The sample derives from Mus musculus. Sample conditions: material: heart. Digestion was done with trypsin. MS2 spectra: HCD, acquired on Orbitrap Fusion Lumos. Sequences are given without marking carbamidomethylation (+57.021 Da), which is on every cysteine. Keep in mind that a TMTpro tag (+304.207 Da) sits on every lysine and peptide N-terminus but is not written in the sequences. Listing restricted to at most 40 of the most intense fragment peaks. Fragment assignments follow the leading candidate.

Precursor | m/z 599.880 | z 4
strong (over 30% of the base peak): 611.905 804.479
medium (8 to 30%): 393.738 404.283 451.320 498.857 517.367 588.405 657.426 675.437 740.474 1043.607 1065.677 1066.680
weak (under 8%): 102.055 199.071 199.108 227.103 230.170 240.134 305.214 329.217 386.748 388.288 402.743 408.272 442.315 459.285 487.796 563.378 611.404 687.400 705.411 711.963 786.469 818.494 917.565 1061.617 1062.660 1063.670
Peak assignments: 611.905 is y5^2+; 804.479 is b5; 1043.607 is b8-H2O; 588.405 is b3; 498.857 is y3^2+; 404.283 is b1; 451.320 is y1; 517.367 is b2; 675.437 is b4; 657.426 is b4-H2O; 740.474 is y8^2+; 408.272 is y5^3+; 442.315 is y2^2+; 563.378 is y4^2+; 786.469 is b5-H2O; 227.103 is internal PE; 1061.617 is b8; 917.565 is b6; 102.055 is imm E; 711.963 is y7^2+; 305.214 is intact tag; 199.108 is internal PE-CO
What it could be:
1) VIASELGSLPELKK	confident
PTMs: only the fixed ones; Theoretical neutral mass: 2395.4872 Da; Matched intensity: 75%; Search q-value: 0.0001; Protein: Leucine--tRNA ligase, cytoplasmic (Lars1, Q8BMJ2); Location: 973-986; Taxon: Mus musculus; Measured neutral mass: 2395.491 Da; Order not fixed by the main ion series: none